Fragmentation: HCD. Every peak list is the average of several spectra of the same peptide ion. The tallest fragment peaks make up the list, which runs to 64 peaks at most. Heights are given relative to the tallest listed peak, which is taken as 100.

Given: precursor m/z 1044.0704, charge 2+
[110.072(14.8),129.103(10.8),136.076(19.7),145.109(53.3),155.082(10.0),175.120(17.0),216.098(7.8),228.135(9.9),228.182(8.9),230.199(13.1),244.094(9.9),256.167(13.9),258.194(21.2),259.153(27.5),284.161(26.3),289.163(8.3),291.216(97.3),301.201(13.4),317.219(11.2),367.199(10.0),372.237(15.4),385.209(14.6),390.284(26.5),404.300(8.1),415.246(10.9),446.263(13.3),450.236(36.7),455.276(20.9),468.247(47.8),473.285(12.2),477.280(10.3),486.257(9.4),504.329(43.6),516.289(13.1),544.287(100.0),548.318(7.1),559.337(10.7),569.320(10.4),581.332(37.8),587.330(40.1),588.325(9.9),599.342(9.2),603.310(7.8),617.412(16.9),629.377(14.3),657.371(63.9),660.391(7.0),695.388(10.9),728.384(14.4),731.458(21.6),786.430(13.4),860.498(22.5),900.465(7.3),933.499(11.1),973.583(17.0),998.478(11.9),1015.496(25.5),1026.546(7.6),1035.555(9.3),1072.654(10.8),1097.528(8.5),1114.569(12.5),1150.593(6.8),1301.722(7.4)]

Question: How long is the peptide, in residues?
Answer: 16 residues long.

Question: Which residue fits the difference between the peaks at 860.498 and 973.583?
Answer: The residue mass of leucine or isoleucine (L/I) is 113.084, which matches the gap of 113.085.

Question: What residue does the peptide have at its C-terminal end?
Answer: Lysine, K.

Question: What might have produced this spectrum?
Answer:
1. [+144.1021]-INTNAQNDVIENINVK[+144.1021]	high, 99%

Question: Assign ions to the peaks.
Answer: 145.11: tag ion, 230.20: a1, 258.19: b1, 291.22: y1, 372.24: b2, 390.28: y2, 455.28: b3-H2O, 473.29: b3, 504.33: y3, 559.34: a4, 569.32: b4-H2O, 587.33: b4, 588.33: b4 isotope, 617.41: y4, 731.46: y5, 786.43: b6, 860.50: y6, 900.47: b7, 973.58: y7, 998.48: b8-NH3, 1015.50: b8, 1035.56: precursor-NH3++, 1072.65: y8, 1097.53: b9-NH3, 1114.57: b9, 1301.72: y10

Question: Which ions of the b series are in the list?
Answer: b1, b2, b3, b4, b6, b7, b8 and b9.

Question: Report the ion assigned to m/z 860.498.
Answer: The peak at m/z 860.498 is assigned to y6, which represents the last 6 residues (ENINVK), charge 1+.

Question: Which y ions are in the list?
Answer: y1, y2, y3, y4, y5, y6, y7, y8 and y10.